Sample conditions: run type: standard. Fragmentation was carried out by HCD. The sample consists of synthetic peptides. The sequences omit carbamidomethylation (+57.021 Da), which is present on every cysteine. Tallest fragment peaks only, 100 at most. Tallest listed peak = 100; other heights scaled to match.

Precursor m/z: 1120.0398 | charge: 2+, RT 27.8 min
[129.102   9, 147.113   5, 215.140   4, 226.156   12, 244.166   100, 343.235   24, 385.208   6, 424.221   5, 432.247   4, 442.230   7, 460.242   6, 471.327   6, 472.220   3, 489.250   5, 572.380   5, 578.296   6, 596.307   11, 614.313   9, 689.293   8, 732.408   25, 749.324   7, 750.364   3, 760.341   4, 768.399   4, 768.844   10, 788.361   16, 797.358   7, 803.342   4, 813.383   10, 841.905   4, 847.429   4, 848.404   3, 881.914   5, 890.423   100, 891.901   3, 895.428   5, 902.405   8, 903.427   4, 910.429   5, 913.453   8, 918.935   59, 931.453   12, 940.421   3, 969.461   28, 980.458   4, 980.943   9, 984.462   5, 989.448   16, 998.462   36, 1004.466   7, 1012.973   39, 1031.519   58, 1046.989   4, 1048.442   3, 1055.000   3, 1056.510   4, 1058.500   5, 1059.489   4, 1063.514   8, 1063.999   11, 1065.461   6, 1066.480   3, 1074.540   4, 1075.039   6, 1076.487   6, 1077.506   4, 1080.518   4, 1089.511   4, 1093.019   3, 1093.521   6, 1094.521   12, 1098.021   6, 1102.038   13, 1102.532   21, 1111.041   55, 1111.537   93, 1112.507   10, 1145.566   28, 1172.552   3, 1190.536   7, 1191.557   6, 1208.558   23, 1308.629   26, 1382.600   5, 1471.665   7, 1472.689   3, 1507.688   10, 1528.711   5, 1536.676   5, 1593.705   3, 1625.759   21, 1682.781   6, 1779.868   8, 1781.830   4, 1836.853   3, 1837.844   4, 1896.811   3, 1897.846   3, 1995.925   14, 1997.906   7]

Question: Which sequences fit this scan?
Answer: LTSTGPGPGYYNPSDCTKVPK [very strong, 99%]

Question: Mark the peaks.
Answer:
| m/z | ion |
|---|---|
| 129.102 | y1-H2O |
| 147.113 | y1 |
| 215.140 | b2 |
| 226.156 | y2-H2O |
| 244.166 | y2 |
| 343.235 | y3 |
| 385.208 | b4-H2O |
| 432.247 | a5 |
| 442.230 | b5-H2O |
| 460.242 | b5 |
| 471.327 | y4 |
| 472.220 | internal PGPGY |
| 489.250 | internal CTKV |
| 572.380 | y5 |
| 596.307 | b7-H2O |
| 614.313 | b7 |
| 689.293 | internal PSDCTK |
| 732.408 | y6 |
| 768.399 | b9 |
| 813.383 | y14^2+ |
| 841.905 | y15^2+ |
| 847.429 | y7 |
| 881.914 | y16-NH3^2+ |
| 890.423 | y16^2+ |
| 910.429 | y17-NH3^2+ |
| 913.453 | b10-H2O |
| 918.935 | y17^2+ |
| 931.453 | b10 |
| 940.421 | b18-NH3^2+ |
| 969.461 | y18^2+ |
| 989.448 | b19-H2O^2+ |
| 998.462 | b19^2+ |
| 1004.466 | y19-NH3^2+ |
| 1012.973 | y19^2+ |
| 1031.519 | y9 |
| 1046.989 | b20^2+ |
| 1055.000 | y20-NH3^2+ |
| 1063.514 | y20^2+ |
| 1094.521 | b11 |
| 1111.041 | precursor-H2O^2+ |
| 1111.537 | precursor-NH3^2+ |
| 1145.566 | y10 |
| 1190.536 | b12-H2O |
| 1208.558 | b12 |
| 1308.629 | y11 |
| 1507.688 | b15 |
| 1528.711 | y13 |
| 1625.759 | y14 |
| 1682.781 | y15 |
| 1779.868 | y16 |
| 1836.853 | y17 |
| 1837.844 | y17 isotope |
| 1995.925 | b19 |

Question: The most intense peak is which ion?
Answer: The peak at m/z 244.166 belongs to y2, i.e. the last 2 residues (PK), charge 1+.